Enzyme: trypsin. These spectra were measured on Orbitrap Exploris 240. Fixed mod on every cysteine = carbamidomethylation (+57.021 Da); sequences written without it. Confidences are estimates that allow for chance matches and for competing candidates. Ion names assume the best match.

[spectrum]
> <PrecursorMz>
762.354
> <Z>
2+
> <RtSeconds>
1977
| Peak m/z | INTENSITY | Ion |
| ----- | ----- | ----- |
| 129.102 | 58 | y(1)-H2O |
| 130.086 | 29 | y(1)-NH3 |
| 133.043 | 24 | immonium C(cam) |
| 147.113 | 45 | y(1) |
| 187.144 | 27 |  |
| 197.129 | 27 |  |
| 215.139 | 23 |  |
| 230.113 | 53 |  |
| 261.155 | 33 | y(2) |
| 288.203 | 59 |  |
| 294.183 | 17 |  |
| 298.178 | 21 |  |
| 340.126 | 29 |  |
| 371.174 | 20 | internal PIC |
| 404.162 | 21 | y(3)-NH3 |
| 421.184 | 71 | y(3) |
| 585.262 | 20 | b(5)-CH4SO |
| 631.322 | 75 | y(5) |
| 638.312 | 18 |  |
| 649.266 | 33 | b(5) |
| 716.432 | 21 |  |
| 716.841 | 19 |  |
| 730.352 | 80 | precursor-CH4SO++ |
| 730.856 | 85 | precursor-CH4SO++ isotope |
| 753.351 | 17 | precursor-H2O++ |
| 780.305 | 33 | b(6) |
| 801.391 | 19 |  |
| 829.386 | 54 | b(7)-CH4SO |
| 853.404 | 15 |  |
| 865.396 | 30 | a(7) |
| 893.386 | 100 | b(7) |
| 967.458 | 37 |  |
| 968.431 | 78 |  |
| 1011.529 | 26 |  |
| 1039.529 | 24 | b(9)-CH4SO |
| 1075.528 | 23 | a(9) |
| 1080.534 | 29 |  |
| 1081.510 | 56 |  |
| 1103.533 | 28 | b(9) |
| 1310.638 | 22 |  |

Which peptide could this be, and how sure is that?
M[+15.9949]RTEDMLPICNK
Confidence: fairly confident
Close rivals: MRTEDM[+15.9949]LPICNK [doubtful]
The peaks do not settle the modification site.